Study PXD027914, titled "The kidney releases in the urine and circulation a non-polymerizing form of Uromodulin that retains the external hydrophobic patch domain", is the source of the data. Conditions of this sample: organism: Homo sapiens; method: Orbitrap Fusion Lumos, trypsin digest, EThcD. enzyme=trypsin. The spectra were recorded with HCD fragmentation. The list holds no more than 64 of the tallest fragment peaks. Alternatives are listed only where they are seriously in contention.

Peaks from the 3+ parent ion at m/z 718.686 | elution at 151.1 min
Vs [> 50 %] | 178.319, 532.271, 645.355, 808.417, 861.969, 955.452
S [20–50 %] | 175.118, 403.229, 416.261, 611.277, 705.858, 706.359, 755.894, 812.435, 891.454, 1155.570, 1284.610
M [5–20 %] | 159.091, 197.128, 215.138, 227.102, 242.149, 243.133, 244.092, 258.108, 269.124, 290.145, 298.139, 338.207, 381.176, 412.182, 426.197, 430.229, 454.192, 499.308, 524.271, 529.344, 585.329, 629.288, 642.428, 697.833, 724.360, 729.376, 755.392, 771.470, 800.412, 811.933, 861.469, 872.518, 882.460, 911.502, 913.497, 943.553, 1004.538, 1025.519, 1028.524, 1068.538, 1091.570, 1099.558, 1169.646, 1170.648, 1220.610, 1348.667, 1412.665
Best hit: GTQGDGILQESLM(ox)YLEIDR (prob. 90%); or GSQGEGILQESLM(ox)YLEIDR (prob. 5%)
The fragments do not clearly separate these candidates.
PTMs: oxidation on M13
Chemical formula: C91H148N24O34S
Bonds covered: 12 of 18
Observed mass: 2153.036 Da
Order not shown by the fragments: G1-I7
Annotation (top candidate): y1 175.118; y2 290.145; y3 403.229; y4 532.271; y5 645.355; y6 808.417; y7 955.452; y8 1068.538; y9 1155.570; y10 1284.610; y11 1412.665; b7 629.288; y7-64 891.454; y8-64 1004.538; y9-64 1091.570; y10-64 1220.610; y11-64 1348.667; y11-18^2 697.833; b3-18 269.124; b7-18 611.277; b8-18 724.360